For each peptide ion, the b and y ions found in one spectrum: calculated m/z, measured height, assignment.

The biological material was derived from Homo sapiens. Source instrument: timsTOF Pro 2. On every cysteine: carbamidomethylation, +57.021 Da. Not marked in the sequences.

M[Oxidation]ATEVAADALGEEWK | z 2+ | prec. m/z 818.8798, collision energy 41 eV
> [1489.72, 15.86] = y14
> [1418.68, 31.71] = y13
> [1317.63, 3.96] = y12
> [1304.57, 3.96] = b13
> [1188.59, 33.03] = y11
> [1175.52, 13.22] = b12
> [1089.52, 37.01] = y10
> [1046.48, 29.52] = b11
> [1018.48, 40.53] = y9
> [989.46, 17.63] = b10
> [947.45, 42.29] = y8
> [876.38, 26.00] = b9
> [832.42, 23.35] = y7
> [805.34, 36.13] = b8
> [761.38, 46.26] = y6
> [690.31, 22.91] = b7
> [648.30, 100.00] = y5
> [619.28, 19.82] = b6
> [591.28, 56.84] = y4
> [548.24, 33.03] = b5
> [462.23, 36.13] = y3
> [449.17, 82.37] = b4
> [333.19, 14.98] = y2
> [320.13, 41.41] = b3
> [219.08, 52.44] = b2

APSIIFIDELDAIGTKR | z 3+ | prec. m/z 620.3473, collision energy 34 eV
> [1490.82, 11.88] = y13
> [1117.58, 23.27] = y10
> [1099.60, 22.28] = b10
> [1002.56, 36.13] = y9
> [986.52, 13.87] = b9
> [873.52, 24.26] = y8
> [857.48, 31.18] = b8
> [845.97, 36.65] = y15^2
> [802.46, 51.46] = y14^2
> [760.43, 25.24] = y7
> [745.91, 100.00] = y13^2
> [689.37, 38.11] = y12^2
> [645.40, 26.73] = y6
> [629.37, 33.18] = b6
> [615.84, 59.42] = y11^2
> [574.37, 42.09] = y5
> [559.30, 19.80] = y10^2
> [501.78, 34.16] = y9^2
> [482.30, 48.02] = b5
> [461.28, 30.20] = y4
> [437.26, 42.58] = y8^2
> [380.72, 64.36] = y7^2
> [369.21, 43.55] = b4

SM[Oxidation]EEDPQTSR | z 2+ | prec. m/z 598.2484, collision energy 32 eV
> [1108.46, 49.71] = y9
> [961.42, 78.81] = y8
> [934.35, 78.17] = b8
> [832.38, 44.85] = y7
> [705.24, 25.46] = b6
> [703.34, 76.37] = y6
> [608.19, 35.77] = b5
> [588.31, 66.06] = y5
> [493.16, 32.13] = b4
> [491.26, 39.40] = y4
> [364.12, 35.77] = b3
> [363.20, 38.79] = y3
> [262.15, 100.00] = y2
> [235.07, 39.99] = b2

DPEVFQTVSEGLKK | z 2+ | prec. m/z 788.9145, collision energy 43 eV
> [1364.74, 41.72] = y12
> [1235.70, 43.31] = y11
> [1136.63, 57.47] = y10
> [1003.47, 55.13] = b9
> [989.56, 94.48] = y9
> [916.44, 42.53] = b8
> [861.50, 100.00] = y8
> [817.37, 53.56] = b7
> [760.46, 36.23] = y7
> [716.33, 47.24] = b6
> [661.39, 74.80] = y6
> [588.27, 70.85] = b5
> [574.36, 48.02] = y5
> [445.31, 43.31] = y4
> [441.20, 92.14] = b4
> [342.13, 65.33] = b3
> [275.21, 53.56] = y2

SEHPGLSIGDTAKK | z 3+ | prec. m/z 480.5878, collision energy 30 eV
> [1165.55, 2.06] = b12
> [1094.51, 13.76] = b11
> [1086.62, 10.78] = y11
> [993.46, 13.76] = b10
> [989.56, 4.36] = y10
> [932.54, 11.47] = y9
> [878.44, 20.87] = b9
> [821.42, 19.26] = b8
> [819.46, 21.79] = y8
> [732.43, 16.52] = y7
> [708.33, 92.68] = b7
> [621.30, 42.43] = b6
> [619.34, 100.00] = y6
> [612.34, 22.02] = y12^2
> [562.32, 29.81] = y5
> [543.81, 47.02] = y11^2
> [508.22, 26.83] = b5
> [466.77, 27.51] = y9^2
> [451.19, 20.18] = b4
> [447.29, 34.40] = y4
> [410.23, 23.17] = y8^2
> [366.72, 26.83] = y7^2
> [354.67, 22.71] = b7^2
> [354.14, 61.47] = b3
> [346.24, 18.35] = y3
> [310.17, 18.12] = y6^2
> [275.21, 5.73] = y2
> [217.08, 17.20] = b2

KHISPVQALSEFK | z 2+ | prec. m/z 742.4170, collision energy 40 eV
> [1355.73, 37.50] = y12
> [1337.72, 70.21] = b12
> [1218.67, 64.40] = y11
> [1190.65, 34.62] = b11
> [1105.59, 22.12] = y10
> [1061.61, 21.15] = b10
> [1018.56, 50.00] = y9
> [974.58, 54.79] = b9
> [861.49, 60.60] = b8
> [822.44, 59.62] = y7
> [790.46, 46.14] = b7
> [694.38, 83.64] = y6
> [623.34, 34.62] = y5
> [563.33, 19.23] = b5
> [510.26, 97.12] = y4
> [423.22, 99.02] = y3
> [379.25, 60.60] = b3
> [294.18, 100.00] = y2
> [266.16, 10.58] = b2

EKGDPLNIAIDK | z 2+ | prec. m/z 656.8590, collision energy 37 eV
> [1166.61, 44.56] = b11
> [1055.57, 77.25] = y10
> [998.55, 52.49] = y9
> [938.49, 51.46] = b9
> [883.52, 50.49] = y8
> [867.46, 11.88] = b8
> [786.47, 67.33] = y7
> [754.37, 49.51] = b7
> [673.39, 72.27] = y6
> [640.33, 76.22] = b6
> [559.34, 30.69] = y5
> [446.26, 63.38] = y4
> [430.19, 100.00] = b4
> [375.22, 78.22] = y3

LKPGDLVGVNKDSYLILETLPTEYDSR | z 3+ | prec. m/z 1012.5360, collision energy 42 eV
> [1436.73, 29.93] = y12
> [1397.71, 51.07] = y25^2
> [1387.73, 40.14] = b25^2
> [1323.64, 48.17] = y11
> [1210.56, 60.60] = y10
> [1157.08, 47.44] = y20^2
> [1085.11, 78.81] = b20^2
> [1081.52, 50.34] = y9
> [1028.57, 60.60] = b19^2
> [980.47, 44.53] = y8
> [978.05, 84.67] = b18^2
> [913.52, 54.00] = b17^2
> [879.53, 33.57] = b9
> [867.38, 100.00] = y7
> [856.98, 65.67] = b16^2
> [856.94, 75.20] = y14^2
> [800.44, 46.00] = b15^2
> [770.33, 32.13] = y6
> [723.44, 43.80] = b7
> [662.33, 56.20] = y11^2
> [540.24, 33.57] = y4
> [511.29, 6.57] = b5
> [262.15, 46.70] = y2

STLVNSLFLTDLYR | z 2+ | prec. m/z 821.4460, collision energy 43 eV
> [1453.80, 12.24] = y12
> [1340.72, 22.00] = y11
> [1241.65, 59.13] = y10
> [1191.63, 6.64] = b11
> [1127.61, 32.98] = y9
> [1076.60, 11.00] = b10
> [1040.58, 52.05] = y8
> [975.55, 15.15] = b9
> [927.49, 100.00] = y7
> [862.47, 21.17] = b8
> [780.43, 56.01] = y6
> [715.40, 35.28] = b7
> [667.34, 78.03] = y5
> [602.31, 25.10] = b6
> [566.29, 35.89] = y4
> [515.28, 19.71] = b5
> [451.27, 19.71] = y3
> [401.24, 44.19] = b4
> [338.18, 13.28] = y2
> [302.17, 17.64] = b3

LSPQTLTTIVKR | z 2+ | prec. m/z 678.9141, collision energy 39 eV
> [1182.71, 41.80] = b11
> [1156.70, 46.73] = y10
> [1059.65, 43.43] = y9
> [1054.61, 38.53] = b10
> [931.59, 95.90] = y8
> [830.55, 36.06] = y7
> [717.46, 100.00] = y6
> [640.37, 46.73] = b6
> [616.41, 68.85] = y5
> [527.28, 67.24] = b5
> [201.12, 43.43] = b2

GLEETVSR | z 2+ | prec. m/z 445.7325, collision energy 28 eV
> [720.35, 100.00] = y6
> [591.31, 43.12] = y5
> [462.27, 40.62] = y4
> [429.20, 28.12] = b4
> [361.22, 7.81] = y3
> [300.16, 33.13] = b3
> [262.15, 35.01] = y2

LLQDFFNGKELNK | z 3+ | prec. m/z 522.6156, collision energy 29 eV
> [1211.61, 24.76] = y10
> [1192.60, 21.29] = b10
> [949.51, 36.13] = y8
> [802.44, 32.67] = y7
> [764.40, 35.16] = b6
> [726.88, 41.09] = y12^2
> [710.37, 17.82] = b12^2
> [688.40, 62.35] = y6
> [670.34, 81.20] = y11^2
> [631.38, 36.65] = y5
> [606.31, 100.00] = y10^2
> [596.80, 37.62] = b10^2
> [548.79, 65.33] = y9^2
> [503.28, 27.73] = y4
> [475.26, 48.51] = y8^2
> [470.26, 20.30] = b4
> [374.24, 26.73] = y3
> [344.70, 49.51] = y6^2
> [261.16, 47.02] = y2